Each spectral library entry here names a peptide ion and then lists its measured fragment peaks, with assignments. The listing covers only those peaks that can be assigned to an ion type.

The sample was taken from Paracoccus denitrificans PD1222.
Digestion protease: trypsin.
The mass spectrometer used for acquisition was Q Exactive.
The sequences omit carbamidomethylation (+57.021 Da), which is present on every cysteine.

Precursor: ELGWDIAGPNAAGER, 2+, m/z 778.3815
159.092(28) = Imm-W
175.119(24) = y1
201.124(8) = int DI-CO
215.139(21) = a2
216.114(6) = int GW-CO
225.124(8) = b2-H2O
229.119(8) = int DI
243.134(7) = b2
244.110(16) = int GW
282.144(4) = b3-H2O
300.156(6) = b3
302.113(8) = int WD
357.180(5) = int DIAG
359.135(30) = int GWD
361.183(7) = y3
432.220(7) = y4
468.223(8) = b4-H2O
583.253(24) = b5-H2O
771.377(81) = y8
842.413(100) = b8
955.494(37) = y10
1070.524(46) = y11
1313.627(8) = y13
Estimated confidence: 99%

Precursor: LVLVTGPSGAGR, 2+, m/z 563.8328
86.097(70) = Imm-L/I
101.072(3) = int GA-CO
127.087(3) = int GP-CO
129.066(4) = int GA
131.082(2) = int TG-CO
141.066(3) = int TG-H2O
155.082(3) = int GP
158.093(3) = y1-NH3
159.077(3) = int TG
173.129(1) = int VT-CO
175.119(10) = y1
185.165(84) = a2
201.124(5) = int VT
213.160(100) = b2
232.141(3) = y2
272.646(6) = y6++
296.197(12) = int LVT-H2O
312.229(3) = int VLV
314.207(8) = int LVT
326.244(34) = b3
351.681(4) = y8++
360.199(3) = y4
392.210(2) = y9-H2O++
448.750(3) = y10-H2O++
544.285(24) = y6
601.306(41) = y7
702.353(82) = y8
801.422(31) = y9
914.507(35) = y10
Estimated confidence: 99%

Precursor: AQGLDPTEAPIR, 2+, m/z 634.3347
101.072(14) = Imm-Q
102.056(19) = Imm-E
143.118(6) = int GL-CO
171.112(5) = int GL
175.119(12) = y1
183.077(33) = b2-NH3
183.149(13) = int PI-CO
185.092(8) = int DP-CO
186.087(7) = int QG
200.103(58) = b2
211.144(6) = int PI
213.087(13) = int DP
240.098(7) = b3-NH3
257.125(52) = b3
342.214(10) = a4
370.209(4) = b4
385.256(8) = y3
392.222(11) = y7++
456.293(17) = y4
485.235(5) = b5
585.335(5) = y5
686.383(5) = y6
783.436(100) = y7
898.464(30) = y8
1011.555(5) = y9
1068.571(32) = y10
Estimated confidence: 99%

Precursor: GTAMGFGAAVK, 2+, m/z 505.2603
72.082(29) = Imm-V
74.061(14) = Imm-T
84.082(10) = Imm-K-NH3
104.053(31) = Imm-M
120.081(15) = Imm-F
129.103(14) = y1-H2O
130.087(11) = y1-NH3
131.082(40) = a2
141.066(48) = b2-H2O
143.118(7) = int AV-CO
147.113(25) = y1
159.077(43) = b2
171.113(6) = int AV
175.090(28) = int AM-CO
200.103(6) = int GAA
203.085(12) = int AM
212.103(100) = b3-H2O
230.114(36) = b3
246.182(14) = y2
317.219(14) = y3
333.156(7) = int GFGA
347.173(6) = int FGAA
388.255(6) = y4
445.277(24) = y5
592.346(19) = y6
649.367(93) = y7
780.408(38) = y8
851.445(22) = y9
Estimated confidence: 99%

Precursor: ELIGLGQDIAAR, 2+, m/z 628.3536
101.072(7) = Imm-Q
102.055(6) = a1
143.118(12) = int IG-CO
158.093(3) = y1-NH3
171.113(16) = int IG
175.119(18) = y1
185.129(5) = int IA
186.087(3) = int GQ
201.124(29) = int DI-CO
215.139(79) = a2
225.123(12) = b2-H2O
228.134(3) = int GLG
229.118(20) = int DI
243.134(77) = b2
246.156(6) = y2
256.166(2) = int IAA
284.197(5) = int LIG
300.155(11) = int DIA
301.115(2) = int GQD
317.193(14) = y3
338.208(19) = b3-H2O
385.245(3) = a4
395.229(17) = b4-H2O
413.240(14) = b4
422.239(3) = y8++
430.278(22) = y4
507.291(5) = y10++
545.305(14) = y5
673.364(11) = y6
713.359(5) = y7-NH3
730.385(99) = y7
843.466(20) = y8
900.490(100) = y9
1013.576(24) = y10
Estimated confidence: 99%